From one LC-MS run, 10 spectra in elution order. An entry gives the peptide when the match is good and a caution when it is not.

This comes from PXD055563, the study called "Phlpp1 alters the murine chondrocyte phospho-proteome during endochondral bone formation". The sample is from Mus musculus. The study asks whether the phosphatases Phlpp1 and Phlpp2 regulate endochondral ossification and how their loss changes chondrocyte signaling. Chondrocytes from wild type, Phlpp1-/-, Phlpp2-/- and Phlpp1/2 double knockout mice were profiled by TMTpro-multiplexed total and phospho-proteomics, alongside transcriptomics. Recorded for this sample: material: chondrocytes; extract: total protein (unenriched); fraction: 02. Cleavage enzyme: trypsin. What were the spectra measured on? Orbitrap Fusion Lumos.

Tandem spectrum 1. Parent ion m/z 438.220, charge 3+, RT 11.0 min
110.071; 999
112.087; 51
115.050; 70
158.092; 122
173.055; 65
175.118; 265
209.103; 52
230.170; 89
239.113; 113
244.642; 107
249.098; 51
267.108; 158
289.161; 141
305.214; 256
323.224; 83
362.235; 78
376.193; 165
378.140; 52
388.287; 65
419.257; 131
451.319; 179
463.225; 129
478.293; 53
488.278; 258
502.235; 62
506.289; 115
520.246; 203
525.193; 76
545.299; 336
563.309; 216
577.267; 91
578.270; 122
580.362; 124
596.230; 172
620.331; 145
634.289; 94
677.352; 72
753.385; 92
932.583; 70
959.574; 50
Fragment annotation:
Imm-R-NH3 112.087
internal GG 115.050
y1-NH3 158.092
y1 175.118
y3 289.161
cleaved tag 305.214
b1 362.235
y4 376.193
b2 419.257
y5 463.225
a3 478.293
b3-H2O 488.278
y6-H2O 502.235
b3 506.289
y6 520.246
b4-H2O 545.299
b4 563.309
y7 577.267
y7 isotope 578.270
b5 620.331
y8 634.289
b6 677.352
Call: [TMTpro]-GGSGGGGGGSSGGR as its M+2 isotope (confidence 99%)
Explained intensity: 55%
Bonds covered: 12 of 13
From protein: Keratin, type II cytoskeletal 1 (KRT1, P04264)
Residues: 589-602
Order not fixed by the main ion series: none

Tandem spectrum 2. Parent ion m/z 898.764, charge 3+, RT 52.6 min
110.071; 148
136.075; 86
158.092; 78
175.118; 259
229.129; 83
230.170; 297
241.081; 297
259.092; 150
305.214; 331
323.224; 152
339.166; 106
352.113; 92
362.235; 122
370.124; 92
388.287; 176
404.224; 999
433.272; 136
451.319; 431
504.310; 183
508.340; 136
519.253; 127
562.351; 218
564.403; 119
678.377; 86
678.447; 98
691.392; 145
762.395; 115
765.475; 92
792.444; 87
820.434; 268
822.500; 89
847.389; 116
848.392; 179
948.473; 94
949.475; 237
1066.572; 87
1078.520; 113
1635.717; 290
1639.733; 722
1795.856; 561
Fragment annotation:
Imm-Y 136.075
cleaved tag 305.214
y1 451.319
b2 562.351
y2 564.403
y3 678.447
b3 691.392
y4 765.475
a4 792.444
b4 820.434
y5 822.500
b5 949.475
y7 1066.572
b6 1078.520
Call: K[TMTpro]EEEEEEEEYDEGSNLK[TMTpro] (confidence 99%)
Explained intensity: 29%
Bonds covered: 11 of 16
From protein: Malectin (Mlec, Q6ZQI3)
Residues: 229-245
Order not fixed by the main ion series: K1-E2, E7-Y10, D11-E12

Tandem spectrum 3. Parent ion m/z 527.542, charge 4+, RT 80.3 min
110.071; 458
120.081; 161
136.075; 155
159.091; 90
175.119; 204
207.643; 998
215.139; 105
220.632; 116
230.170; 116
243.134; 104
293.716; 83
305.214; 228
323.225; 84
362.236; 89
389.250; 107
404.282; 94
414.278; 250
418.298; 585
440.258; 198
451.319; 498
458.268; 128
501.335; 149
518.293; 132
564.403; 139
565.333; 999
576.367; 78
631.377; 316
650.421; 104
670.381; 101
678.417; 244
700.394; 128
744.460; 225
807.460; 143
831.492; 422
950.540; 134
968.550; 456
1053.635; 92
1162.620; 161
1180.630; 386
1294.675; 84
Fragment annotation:
Imm-H 110.071
y1 175.119
cleaved tag 305.214
y3 389.250
b1 458.268
y4 518.293
y5 631.377
b3 700.394
y6 744.460
y7 831.492
y8-H2O 950.540
y8 968.550
y10-H2O 1162.620
y10 1180.630
y11 1294.675
Call: [TMTpro]-H[Oxidation]LEINPDHSIIETLR (confidence 90%)
Explained intensity: 38%
Bonds covered: 11 of 14
From protein: Heat shock protein HSP 90-alpha (Hsp90aa1, P07901)
Residues: 634-648
Order not fixed by the main ion series: L2-E3, P6-D7, T13-L14

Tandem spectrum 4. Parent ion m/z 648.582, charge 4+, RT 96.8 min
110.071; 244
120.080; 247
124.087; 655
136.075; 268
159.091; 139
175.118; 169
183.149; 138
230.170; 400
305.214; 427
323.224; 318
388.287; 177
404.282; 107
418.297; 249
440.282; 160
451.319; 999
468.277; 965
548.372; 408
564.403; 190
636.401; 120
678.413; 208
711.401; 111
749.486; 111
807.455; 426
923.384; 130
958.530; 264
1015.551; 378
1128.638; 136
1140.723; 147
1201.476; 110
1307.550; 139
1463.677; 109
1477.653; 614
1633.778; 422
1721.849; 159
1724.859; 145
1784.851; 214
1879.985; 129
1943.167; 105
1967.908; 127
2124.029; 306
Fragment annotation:
Imm-H 110.071
Imm-Y 136.075
Imm-W 159.091
cleaved tag 305.214
a1 440.282
y1 451.319
b1 468.277
b3 678.413
y3 711.401
b4 807.455
y12 1784.851
y15 2124.029
Call: [TMTpro]-YPIEHGIITNWDDMEK[TMTpro], carrying a sodium ion in place of a proton (+21.982 Da) at an undetermined site (confidence 40%)

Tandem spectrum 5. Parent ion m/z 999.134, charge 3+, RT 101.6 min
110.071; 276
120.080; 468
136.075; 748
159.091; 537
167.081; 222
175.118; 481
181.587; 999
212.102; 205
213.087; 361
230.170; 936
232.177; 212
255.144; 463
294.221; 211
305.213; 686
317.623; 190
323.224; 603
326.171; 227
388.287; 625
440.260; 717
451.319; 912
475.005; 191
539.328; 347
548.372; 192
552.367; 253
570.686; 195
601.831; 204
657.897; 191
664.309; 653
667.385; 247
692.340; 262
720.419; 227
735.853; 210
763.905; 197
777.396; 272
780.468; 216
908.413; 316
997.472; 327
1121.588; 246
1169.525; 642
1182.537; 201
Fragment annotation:
Imm-W 159.091
y1 175.118
y2-NH3 255.144
cleaved tag 305.213
y4 440.260
y5 539.328
y6 667.385
b3 692.340
y7 780.468
b5 908.413
y10-CH4SO 1121.588
Call: [TMTpro]-EEETDENETEWLM[Oxidation]EEIQVPAPR as its M+1 isotope (confidence 85%)
Explained intensity: 29%
Bonds covered: 7 of 21
From protein: Cation-independent mannose-6-phosphate receptor (Igf2r, Q07113)
Residues: 2349-2370
Order not fixed by the main ion series: E1-E3, T4-D5, E6-E15, P19-P21

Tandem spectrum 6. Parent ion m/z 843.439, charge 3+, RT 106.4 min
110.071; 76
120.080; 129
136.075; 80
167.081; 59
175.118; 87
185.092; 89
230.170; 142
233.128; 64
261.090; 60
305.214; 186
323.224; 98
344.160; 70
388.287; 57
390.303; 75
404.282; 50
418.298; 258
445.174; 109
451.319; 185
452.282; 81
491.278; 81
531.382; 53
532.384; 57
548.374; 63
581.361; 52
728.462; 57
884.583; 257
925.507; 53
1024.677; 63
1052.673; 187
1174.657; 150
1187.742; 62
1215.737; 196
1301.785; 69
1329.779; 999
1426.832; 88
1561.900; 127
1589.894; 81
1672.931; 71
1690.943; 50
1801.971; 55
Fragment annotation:
Imm-F 120.080
Imm-Y 136.075
internal PS-H2O 167.081
internal PS 185.092
internal ME 261.090
cleaved tag 305.214
internal EPSM 445.174
b1 452.282
b2 884.583
a4 1024.677
b4 1052.673
a5 1187.742
b5 1215.737
a6 1301.785
b6 1329.779
b7 1426.832
a8 1561.900
b8 1589.894
b9-H2O 1672.931
b9 1690.943
b10-H2O 1801.971
Call: [TMTpro]-FK[TMTpro]PAYNPYTEPSMEVF (confidence 99%)
Explained intensity: 64%
Bonds covered: 8 of 15
From protein: Phenylalanine--tRNA ligase alpha subunit (Farsa, Q8C0C7)
Residues: 405-420
Order not fixed by the main ion series: P3-A4, E10-F16

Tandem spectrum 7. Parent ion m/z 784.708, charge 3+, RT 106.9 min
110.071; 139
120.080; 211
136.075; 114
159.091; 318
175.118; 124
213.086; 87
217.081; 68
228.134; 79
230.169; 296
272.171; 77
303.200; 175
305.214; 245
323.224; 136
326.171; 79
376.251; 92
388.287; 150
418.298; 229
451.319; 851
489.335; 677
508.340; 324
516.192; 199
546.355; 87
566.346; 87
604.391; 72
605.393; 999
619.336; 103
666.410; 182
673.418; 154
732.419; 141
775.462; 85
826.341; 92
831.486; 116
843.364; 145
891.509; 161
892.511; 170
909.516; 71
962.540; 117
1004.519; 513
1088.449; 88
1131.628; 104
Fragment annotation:
Imm-W 159.091
y3++ 303.200
cleaved tag 305.214
y1 451.319
y2 508.340
y3 605.393
b8-NH3 826.341
b8 843.364
b10 1088.449
Call: NPDGTMNLMNWEC[Carbamidomethyl]AIPGK[TMTpro] (confidence 90%)
Explained intensity: 40%
Bonds covered: 5 of 17
From protein: SUMO-conjugating enzyme UBC9 (Ube2i, P63280)
Residues: 31-48
Order not fixed by the main ion series: N1-L8, M9-N10, W11-I15

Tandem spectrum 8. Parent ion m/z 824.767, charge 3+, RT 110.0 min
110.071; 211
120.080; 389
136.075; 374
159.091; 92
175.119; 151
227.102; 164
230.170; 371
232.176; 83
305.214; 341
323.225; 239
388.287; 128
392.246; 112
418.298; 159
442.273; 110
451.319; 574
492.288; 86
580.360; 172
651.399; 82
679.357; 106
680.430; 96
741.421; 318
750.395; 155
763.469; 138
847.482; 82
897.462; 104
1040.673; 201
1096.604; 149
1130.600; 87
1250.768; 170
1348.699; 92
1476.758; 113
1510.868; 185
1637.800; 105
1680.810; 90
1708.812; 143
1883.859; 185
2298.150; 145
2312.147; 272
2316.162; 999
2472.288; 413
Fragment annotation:
Imm-F 120.080
cleaved tag 305.214
b1 392.246
y1 451.319
y2 580.360
y3 651.399
b4 679.357
b5 750.395
b6 897.462
y7 1130.600
y9 1348.699
y10 1476.758
a13 1680.810
b13 1708.812
parent 2472.288
Call: [TMTpro]-STGEAFVQFASQEIAEK[TMTpro], carrying a sodium ion in place of a proton (+21.982 Da) at an undetermined site (confidence 90%)

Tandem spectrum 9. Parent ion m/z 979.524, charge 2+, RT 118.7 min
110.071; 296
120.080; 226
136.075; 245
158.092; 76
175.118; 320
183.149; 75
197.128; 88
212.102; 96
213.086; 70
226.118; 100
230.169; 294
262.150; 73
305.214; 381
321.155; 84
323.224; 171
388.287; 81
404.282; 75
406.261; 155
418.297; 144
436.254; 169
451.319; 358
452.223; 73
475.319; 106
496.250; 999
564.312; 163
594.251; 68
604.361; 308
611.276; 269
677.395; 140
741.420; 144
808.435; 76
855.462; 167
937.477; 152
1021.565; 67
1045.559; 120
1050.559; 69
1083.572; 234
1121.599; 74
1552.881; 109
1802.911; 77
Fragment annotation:
Imm-Y 136.075
y1-NH3 158.092
y1 175.118
cleaved tag 305.214
y2-NH3 321.155
b1 436.254
y4 496.250
b2 564.312
y5-NH3 594.251
y5 611.276
b3 677.395
b4 808.435
b5 937.477
y9 1021.565
b6 1050.559
b7 1121.599
Call: [TMTpro]-MQLMELAILN[Deamidated]GTYR (confidence 99%)
Explained intensity: 48%
Bonds covered: 10 of 13
From protein: KH domain-containing RNA-binding protein QKI (Qki, Q9QYS9)
Residues: 192-205
Order not fixed by the main ion series: G11-Y13

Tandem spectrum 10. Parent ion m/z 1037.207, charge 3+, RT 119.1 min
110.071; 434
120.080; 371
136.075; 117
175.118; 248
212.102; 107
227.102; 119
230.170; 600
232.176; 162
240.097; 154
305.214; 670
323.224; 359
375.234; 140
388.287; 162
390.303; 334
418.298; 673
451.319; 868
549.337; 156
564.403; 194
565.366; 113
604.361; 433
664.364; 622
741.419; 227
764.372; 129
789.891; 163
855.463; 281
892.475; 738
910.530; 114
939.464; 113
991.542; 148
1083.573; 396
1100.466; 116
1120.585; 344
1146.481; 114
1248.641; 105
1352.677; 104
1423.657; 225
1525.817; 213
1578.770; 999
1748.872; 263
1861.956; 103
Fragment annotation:
Imm-Y 136.075
internal PE 227.102
cleaved tag 305.214
a1 390.303
b1 418.298
y1 451.319
b2 549.337
y2 564.403
b3 664.364
y10++ 789.891
b5 892.475
y5 910.530
b6 991.542
b7 1120.585
b8 1248.641
y8 1352.677
y10 1578.770
y12 1748.872
y13 1861.956
Call: [TMTpro]-LMDLDVEQLGIPEQEYSC[Carbamidomethyl]VIK[TMTpro] with a sodium ion in place of a proton (+21.982 Da) (unlocalised) (confidence 90%)
From protein: Proliferating cell nuclear antigen (Pcna, P17918)
Residues: 118-138